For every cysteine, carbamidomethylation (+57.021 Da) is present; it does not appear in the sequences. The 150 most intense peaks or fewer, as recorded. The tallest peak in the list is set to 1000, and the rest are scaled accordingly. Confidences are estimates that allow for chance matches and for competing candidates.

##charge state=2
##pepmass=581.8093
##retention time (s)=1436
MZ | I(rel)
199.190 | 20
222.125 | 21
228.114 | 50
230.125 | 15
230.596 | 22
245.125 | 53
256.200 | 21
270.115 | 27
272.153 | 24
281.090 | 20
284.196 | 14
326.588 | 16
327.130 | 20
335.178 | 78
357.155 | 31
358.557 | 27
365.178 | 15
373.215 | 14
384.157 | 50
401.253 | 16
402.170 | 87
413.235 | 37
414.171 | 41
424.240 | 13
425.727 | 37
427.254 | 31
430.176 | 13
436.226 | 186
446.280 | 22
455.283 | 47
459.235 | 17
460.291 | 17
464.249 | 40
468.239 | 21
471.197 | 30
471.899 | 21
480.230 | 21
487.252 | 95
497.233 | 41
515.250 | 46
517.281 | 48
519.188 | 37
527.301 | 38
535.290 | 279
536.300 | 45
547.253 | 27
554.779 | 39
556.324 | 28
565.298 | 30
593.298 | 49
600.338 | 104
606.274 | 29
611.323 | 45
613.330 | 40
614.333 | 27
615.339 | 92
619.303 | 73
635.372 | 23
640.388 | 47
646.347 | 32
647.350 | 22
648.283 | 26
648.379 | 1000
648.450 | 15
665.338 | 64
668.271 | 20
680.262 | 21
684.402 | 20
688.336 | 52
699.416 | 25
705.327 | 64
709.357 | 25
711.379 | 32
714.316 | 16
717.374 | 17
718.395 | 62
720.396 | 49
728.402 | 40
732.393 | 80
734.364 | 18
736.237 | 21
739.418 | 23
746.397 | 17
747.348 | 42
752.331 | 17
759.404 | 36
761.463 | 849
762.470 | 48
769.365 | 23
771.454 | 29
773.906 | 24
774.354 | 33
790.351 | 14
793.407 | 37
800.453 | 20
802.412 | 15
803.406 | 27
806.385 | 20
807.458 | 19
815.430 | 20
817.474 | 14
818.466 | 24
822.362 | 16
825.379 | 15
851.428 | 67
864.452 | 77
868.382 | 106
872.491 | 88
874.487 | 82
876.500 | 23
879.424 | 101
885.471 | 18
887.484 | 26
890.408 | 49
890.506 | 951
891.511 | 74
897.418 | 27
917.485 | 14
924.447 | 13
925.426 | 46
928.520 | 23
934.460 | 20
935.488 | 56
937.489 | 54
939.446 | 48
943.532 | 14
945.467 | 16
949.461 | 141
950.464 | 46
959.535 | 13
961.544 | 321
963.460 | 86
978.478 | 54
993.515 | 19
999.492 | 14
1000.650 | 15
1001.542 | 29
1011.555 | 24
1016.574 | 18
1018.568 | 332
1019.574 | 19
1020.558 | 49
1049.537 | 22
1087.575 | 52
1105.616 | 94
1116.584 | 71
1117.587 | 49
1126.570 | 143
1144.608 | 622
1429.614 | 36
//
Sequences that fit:
  GSGAEILVTGMK, 0.99
Molecular formula: C49H87N13O17S; Calculated mass: 1161.6064 Da; Precursor error: -2.0 ppm; Share of listed intensity explained: 46%; Backbone bonds with an ion: 9 of 11; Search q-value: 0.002; Protein: ATP synthase subunit beta (AM587_10013144, W2GK80); Specificity: one end was not made by the enzyme; Order not fixed by the main ion series: G1-S2, M11-K12
Fragment matches: y6 at 648.379, y8 at 890.506, y7 at 761.463, y10 at 1018.568, y9 at 961.544, y5 at 535.290, y4 at 436.226, a6 at 487.252, y8-H2O at 872.491, y3 at 335.178, y8+i at 891.511, b5-H2O at 384.157, y5-H2O at 517.281, y7+i at 762.470, b6 at 515.250, b6-H2O at 497.233, y10-NH3 at 1001.542, y10+i at 1019.574, b10 at 885.471, y9-H2O at 943.532

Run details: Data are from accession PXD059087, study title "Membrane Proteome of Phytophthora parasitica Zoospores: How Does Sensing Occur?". Material from Phytophthora nicotianae was analysed. The sample: material: zoospore flagella membrane fraction; time: zoospore stage; medium: V8 liquid medium, then 2% water agar for 7 days, zoospores released in water; extract: membrane-enriched (Mem-PER), SDS-PAGE gel band in-gel tryptic digest. Peptides were produced with trypsin as the protease. Acquired on timsTOF Pro.